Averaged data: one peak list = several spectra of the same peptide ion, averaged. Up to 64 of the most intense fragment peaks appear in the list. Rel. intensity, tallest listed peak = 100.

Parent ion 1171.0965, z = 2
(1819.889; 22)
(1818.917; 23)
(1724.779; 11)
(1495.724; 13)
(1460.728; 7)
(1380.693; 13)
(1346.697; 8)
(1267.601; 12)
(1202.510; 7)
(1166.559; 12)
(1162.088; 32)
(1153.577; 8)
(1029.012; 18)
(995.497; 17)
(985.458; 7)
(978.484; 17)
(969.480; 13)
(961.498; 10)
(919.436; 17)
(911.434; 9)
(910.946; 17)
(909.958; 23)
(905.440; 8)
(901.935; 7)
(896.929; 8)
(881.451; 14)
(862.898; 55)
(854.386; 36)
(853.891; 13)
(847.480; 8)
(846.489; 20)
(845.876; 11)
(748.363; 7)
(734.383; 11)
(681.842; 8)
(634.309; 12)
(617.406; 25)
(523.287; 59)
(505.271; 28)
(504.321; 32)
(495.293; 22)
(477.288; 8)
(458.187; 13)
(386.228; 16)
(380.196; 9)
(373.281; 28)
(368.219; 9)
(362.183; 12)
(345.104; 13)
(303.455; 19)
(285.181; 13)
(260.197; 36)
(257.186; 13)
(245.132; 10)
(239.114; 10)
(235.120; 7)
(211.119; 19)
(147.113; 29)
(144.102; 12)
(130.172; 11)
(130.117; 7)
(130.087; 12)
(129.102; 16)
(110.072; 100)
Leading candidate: (cm)-IITHPNFNGNTLDNDIMLIK [confident]
Modifications: carboxymethylation on the N-terminus
Theoretical neutral mass: 2340.1784 Da
Matched intensity: 80%
Explained peaks: 110.072 imm H; 523.287 b4+; 862.898 b15++; 260.197 y2+; 854.386 b15-NH3++; 1162.088 precursor-H2O++; 504.321 y4+; 147.113 y1+; 373.281 y3+; 617.406 y5+; 909.958 y16++; 1818.917 y16+; 495.293 a4+; 211.119 internal-TH-CO; 1029.012 y18++; 995.497 b8+; 978.484 y17++; 919.436 b16++; 386.228 b3+; 129.102 y1-H2O+; 881.451 b7+; 969.480 y17-H2O++; 853.891 b15-H2O++; 285.181 b2+; 257.186 a2+; 458.187 internal-LDND; 345.104 internal-DND; 1495.724 b13+; 1380.693 b12+; 144.102 a1+; 130.087 y1-NH3+; 1166.559 b10+; 634.309 b11++; 1267.601 b11+; 734.383 b6+; 1724.779 b15+; 961.498 y8+; 245.132 internal-IM; 239.114 internal-TH; 368.219 b3-H2O+; 681.842 b12-H2O++; 1346.697 y12+; 1460.728 y13+; 235.120 internal-HP; 748.363 b13++

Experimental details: The sample originates from Escherichia coli. Fragmentation was carried out by HCD.